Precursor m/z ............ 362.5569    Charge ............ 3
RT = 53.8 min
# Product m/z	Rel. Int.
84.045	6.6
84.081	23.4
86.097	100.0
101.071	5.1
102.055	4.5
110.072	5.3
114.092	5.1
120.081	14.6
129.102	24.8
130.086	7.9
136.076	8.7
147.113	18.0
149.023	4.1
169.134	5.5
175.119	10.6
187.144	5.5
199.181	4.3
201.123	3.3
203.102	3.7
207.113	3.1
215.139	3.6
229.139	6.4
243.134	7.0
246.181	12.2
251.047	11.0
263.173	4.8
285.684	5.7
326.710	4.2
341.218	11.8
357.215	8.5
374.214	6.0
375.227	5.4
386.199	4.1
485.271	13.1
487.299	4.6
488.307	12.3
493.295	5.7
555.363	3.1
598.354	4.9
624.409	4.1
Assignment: AGKEVLLEVK
Probability correct: 99%
Chemical formula: C49H88N12O15
Calculated mass: 1084.6492 Da
Matched intensity: 69%
Neutral mass: 1084.649 Da
Order not shown by the fragments: A1-E4
Assignments: imm(E-H2O) (84.045), imm(K-NH3) (84.081), imm(L/I) (86.097), a2 (101.071), imm(E) (102.055), b3-H2O^2 (120.081), y1-H2O (129.102), y1-NH3 (130.086), y1 (147.113), internal-LE-CO (215.139), internal-LE (243.134), y2 (246.181), y3-H2O (357.215), y3 (375.227), b4 (386.199), b5 (485.271), y4 (488.307), b6 (598.354)

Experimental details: The study's record names Homo sapiens and Mus musculus. Proteolytic enzyme: trypsin. The instrument was Q Exactive.